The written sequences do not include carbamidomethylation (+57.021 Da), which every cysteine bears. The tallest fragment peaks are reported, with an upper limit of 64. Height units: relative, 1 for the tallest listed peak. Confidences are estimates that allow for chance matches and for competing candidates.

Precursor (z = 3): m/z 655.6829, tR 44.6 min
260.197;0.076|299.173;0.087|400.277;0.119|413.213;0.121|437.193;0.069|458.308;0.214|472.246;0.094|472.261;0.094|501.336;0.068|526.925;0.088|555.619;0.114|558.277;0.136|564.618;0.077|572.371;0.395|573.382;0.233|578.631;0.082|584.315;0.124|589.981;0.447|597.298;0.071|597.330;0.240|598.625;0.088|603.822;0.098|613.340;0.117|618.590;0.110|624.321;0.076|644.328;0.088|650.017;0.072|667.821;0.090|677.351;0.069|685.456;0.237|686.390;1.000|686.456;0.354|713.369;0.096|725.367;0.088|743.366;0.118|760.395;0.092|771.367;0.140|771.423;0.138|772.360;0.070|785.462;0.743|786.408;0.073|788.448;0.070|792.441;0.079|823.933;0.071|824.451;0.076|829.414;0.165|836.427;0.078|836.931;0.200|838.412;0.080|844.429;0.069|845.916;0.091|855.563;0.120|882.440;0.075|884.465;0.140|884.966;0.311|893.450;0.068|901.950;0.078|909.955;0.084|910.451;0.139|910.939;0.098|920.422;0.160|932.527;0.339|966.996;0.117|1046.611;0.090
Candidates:
  AIGQNLYCIFVNNGLLR - probable
Mods: only the fixed ones | Formula: C88H141N25O24S | Monoisotopic mass: 1964.0302 Da | Matched intensity: 33% | Bond coverage: 7 of 16 | From protein: GMP synthase [glutamine-hydrolyzing] (guaA, A0A1G5E7M4) | Position in protein: 236-252 | Precursor neutral mass: 1964.027 Da
Identified fragments: 413.213 int IGQN | 458.308 y4 | 597.330 b6 | 650.017 p-17^3 | 686.390 y6 | 743.366 b7-17 | 760.395 b7 | 785.462 y7 | 882.440 y15-17^2 | 920.422 b8 | 932.527 y8
Probably mixed in: FPVSNEKDLTDKSDIAGILAQLLK, charge 4, m/z 654.61; its peaks: 260.197 y2 | 501.336 y4 | 572.371 y5 | 685.456 y6 | 855.563 y8

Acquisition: The sample material stems from Flavobacterium sp. F52. Conditions of this sample: strain: DSM2064 (UW101); material: whole cells; medium: minimal A medium with glucose. Enzyme: trypsin. Run on Orbitrap Fusion.